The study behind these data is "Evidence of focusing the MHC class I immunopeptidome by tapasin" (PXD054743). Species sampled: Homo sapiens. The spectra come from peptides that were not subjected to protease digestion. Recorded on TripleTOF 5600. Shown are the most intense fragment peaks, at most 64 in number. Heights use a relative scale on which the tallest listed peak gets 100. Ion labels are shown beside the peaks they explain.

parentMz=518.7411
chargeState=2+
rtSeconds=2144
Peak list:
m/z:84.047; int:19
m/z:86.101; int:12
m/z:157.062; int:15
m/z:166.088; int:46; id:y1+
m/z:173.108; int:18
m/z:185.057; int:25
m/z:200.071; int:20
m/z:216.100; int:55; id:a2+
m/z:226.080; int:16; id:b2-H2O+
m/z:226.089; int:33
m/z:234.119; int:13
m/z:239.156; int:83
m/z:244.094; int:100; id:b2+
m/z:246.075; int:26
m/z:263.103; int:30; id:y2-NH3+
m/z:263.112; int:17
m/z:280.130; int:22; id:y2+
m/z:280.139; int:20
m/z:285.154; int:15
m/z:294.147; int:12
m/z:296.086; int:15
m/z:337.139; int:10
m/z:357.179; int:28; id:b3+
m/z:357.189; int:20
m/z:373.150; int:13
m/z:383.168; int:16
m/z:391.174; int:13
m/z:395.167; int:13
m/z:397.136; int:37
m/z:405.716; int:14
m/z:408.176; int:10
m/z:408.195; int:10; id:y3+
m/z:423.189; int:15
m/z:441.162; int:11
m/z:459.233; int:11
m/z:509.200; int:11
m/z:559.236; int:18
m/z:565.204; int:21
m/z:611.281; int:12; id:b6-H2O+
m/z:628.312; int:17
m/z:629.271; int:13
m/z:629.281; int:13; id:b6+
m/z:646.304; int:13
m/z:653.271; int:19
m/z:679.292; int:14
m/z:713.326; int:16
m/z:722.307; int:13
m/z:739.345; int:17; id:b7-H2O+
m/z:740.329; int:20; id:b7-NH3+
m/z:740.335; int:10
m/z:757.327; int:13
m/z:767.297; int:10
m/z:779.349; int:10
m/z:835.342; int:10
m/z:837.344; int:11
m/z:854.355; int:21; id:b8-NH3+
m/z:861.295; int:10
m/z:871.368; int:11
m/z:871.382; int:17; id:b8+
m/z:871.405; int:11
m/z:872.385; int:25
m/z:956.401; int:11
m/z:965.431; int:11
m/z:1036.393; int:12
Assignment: NELGNTQNF
P(correct): 95%
Also possible: nothing close
PTMs: none
Molecular formula: C43H65N13O17
Precursor mass error: +5.3 ppm
Explained intensity: 33%
Bond coverage: 5 of 8
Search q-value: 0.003
Protein match: Pre-rRNA-processing protein TSR1 homolog (TSR1, Q2NL82)
Position in protein: 114-122
Protein's organism: Homo sapiens
Measured neutral mass: 1035.468 Da